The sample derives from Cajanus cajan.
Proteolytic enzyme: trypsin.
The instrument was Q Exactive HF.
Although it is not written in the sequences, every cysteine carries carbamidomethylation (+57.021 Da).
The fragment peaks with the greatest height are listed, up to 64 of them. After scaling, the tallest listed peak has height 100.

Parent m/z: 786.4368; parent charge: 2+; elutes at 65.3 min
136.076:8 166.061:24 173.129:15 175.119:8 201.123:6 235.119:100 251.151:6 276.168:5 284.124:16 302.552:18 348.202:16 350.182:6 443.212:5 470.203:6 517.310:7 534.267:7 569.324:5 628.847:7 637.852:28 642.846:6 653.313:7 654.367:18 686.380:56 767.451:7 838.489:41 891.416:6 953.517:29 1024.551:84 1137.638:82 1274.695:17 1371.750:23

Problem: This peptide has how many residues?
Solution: Residue count: 15.

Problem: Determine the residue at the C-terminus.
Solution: That is arginine (R).

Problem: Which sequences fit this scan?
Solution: TVPHLADAIHAAVTR
Certainty: near certain

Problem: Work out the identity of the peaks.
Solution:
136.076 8 n/a
166.061 24 n/a
173.129 15 a2
175.119 8 y1
201.123 6 b2
235.119 100 internal PH
251.151 6 internal HL
276.168 5 y2
284.124 16 n/a
302.552 18 n/a
348.202 16 internal PHL
350.182 6 n/a
443.212 5 n/a
470.203 6 n/a
517.310 7 y5
534.267 7 internal PHLAD
569.324 5 y11++
628.847 7 y12-H2O++
637.852 28 y12++
642.846 6 n/a
653.313 7 n/a
654.367 18 y6
686.380 56 y13++
767.451 7 y7
838.489 41 y8
891.416 6 n/a
953.517 29 y9
1024.551 84 y10
1137.638 82 y11
1274.695 17 y12
1371.750 23 y13